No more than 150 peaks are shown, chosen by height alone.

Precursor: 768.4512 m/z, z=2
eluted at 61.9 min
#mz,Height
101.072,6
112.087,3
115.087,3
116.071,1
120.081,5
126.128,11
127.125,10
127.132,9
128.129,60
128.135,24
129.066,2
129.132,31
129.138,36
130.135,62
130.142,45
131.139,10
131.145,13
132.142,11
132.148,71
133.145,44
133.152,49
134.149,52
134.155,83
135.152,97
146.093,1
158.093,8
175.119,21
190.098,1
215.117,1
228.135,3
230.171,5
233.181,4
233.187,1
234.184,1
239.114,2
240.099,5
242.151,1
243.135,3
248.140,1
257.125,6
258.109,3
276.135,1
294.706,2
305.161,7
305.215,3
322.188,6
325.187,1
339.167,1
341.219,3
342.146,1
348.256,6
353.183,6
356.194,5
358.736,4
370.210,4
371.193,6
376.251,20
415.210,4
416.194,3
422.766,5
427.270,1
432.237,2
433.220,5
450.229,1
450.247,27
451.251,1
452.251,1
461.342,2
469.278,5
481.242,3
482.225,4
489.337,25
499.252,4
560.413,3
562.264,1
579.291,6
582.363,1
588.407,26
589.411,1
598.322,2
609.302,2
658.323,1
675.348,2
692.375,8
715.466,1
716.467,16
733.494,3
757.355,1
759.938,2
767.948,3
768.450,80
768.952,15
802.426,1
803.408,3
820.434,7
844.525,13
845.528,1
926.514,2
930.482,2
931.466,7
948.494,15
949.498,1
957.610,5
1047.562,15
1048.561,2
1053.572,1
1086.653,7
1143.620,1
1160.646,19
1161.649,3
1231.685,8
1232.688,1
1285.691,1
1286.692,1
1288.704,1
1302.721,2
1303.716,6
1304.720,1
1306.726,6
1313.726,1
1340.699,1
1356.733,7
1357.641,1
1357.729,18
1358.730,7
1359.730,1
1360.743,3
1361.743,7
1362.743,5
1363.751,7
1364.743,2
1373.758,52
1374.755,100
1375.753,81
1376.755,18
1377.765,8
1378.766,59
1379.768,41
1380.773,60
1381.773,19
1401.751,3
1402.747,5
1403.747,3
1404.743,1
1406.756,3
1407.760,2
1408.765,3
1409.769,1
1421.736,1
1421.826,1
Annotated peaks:
mz,ion
175.119,y1+
322.188,y2+
450.247,y3+
579.291,y4+
692.375,y5+
820.434,y6+
948.494,y7+
1047.562,y8+
1160.646,y9+
376.251,b1+
489.337,b2+
588.407,b3+
716.467,b4+
844.525,b5+
957.610,b6+
1086.653,b7+
158.093,y1-NH3+
305.161,y2-NH3+
432.237,y3-H2O+
433.220,y3-NH3+
562.264,y4-NH3+
675.348,y5-NH3+
802.426,y6-H2O+
803.408,y6-NH3+
930.482,y7-H2O+
931.466,y7-NH3+
1143.620,y9-NH3+
348.256,a1+
461.342,a2+
560.413,a3+
759.938,precursor-NH3++
768.450,precursor++
341.219,internal-LVQ
353.183,internal-QLE-H2O
356.194,internal-VQQ
370.210,internal-QQL
371.193,internal-QLE
469.278,internal-LVQQ
499.252,internal-QQLE
101.072,imm Q
112.087,imm R-NH3
120.081,imm F
305.215,intact tag
126.128,reporter ion
127.125,reporter ion
127.132,reporter ion
128.129,reporter ion
128.135,reporter ion
129.132,reporter ion
129.138,reporter ion
130.135,reporter ion
130.142,reporter ion
131.139,reporter ion
131.145,reporter ion
132.142,reporter ion
132.148,reporter ion
133.145,reporter ion
133.152,reporter ion
134.149,reporter ion
134.155,reporter ion
135.152,reporter ion
451.251,y3+ M+1
589.411,b3+ M+1
768.952,precursor++ M+1
845.528,b5+ M+1
949.498,y7+ M+1
1048.561,y8+ M+1
1161.649,y9+ M+1
Rank 1: (tmtpro)-ALVQQLEQFR
Conf.: confident
Other contenders: none
Modifications: a TMTpro tag on the N-terminus
Cleavages seen: 9 of 9
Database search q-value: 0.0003
Protein: Apolipoprotein A-IV (Apoa4, P06728)
Residues: 317-326

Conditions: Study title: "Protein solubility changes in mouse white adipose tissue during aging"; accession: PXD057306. organism=Mus musculus. Recorded for this sample: run type: fraction series; material: white adipose tissue; fraction: basic pH reverse phase fraction 40. Digestion protease: trypsin. MS2 spectra: HCD, acquired on Q Exactive HF.